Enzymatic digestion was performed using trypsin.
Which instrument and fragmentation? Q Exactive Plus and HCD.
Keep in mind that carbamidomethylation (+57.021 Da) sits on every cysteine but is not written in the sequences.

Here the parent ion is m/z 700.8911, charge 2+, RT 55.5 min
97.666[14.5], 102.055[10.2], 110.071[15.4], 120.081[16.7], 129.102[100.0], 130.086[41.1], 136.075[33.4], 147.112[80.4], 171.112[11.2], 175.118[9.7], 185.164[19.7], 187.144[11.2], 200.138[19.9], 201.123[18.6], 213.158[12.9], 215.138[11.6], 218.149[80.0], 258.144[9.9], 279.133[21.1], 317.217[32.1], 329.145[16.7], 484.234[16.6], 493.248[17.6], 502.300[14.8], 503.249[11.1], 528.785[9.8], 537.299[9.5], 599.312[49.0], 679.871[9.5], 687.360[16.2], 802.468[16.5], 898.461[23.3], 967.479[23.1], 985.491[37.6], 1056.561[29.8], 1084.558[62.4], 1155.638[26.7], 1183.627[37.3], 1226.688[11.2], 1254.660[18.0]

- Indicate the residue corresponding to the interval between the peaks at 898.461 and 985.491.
  gap=87.030; residue=serine (S); residue mass=87.032

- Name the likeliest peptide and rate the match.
  VIDRDGIESVVAK
Match confidence: 0.99

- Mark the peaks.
  147.11 y1
218.15 y2
317.22 y3
802.47 y8
537.30 y10^2+
213.16 b2
599.31 b5
898.46 b8
985.49 b9
493.25 b9^2+
1084.56 b10
1183.63 b11
1254.66 b12
129.10 y1-18
130.09 y1-17
200.14 y2-18
201.12 y2-17
1056.56 y10-17
528.79 y10-17^2+
967.48 b9-18
185.16 a2
1155.64 a11
171.11 internal-GI
102.06 imm. E

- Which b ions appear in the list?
  b2, b5, b8, b9, b10, b11 and b12.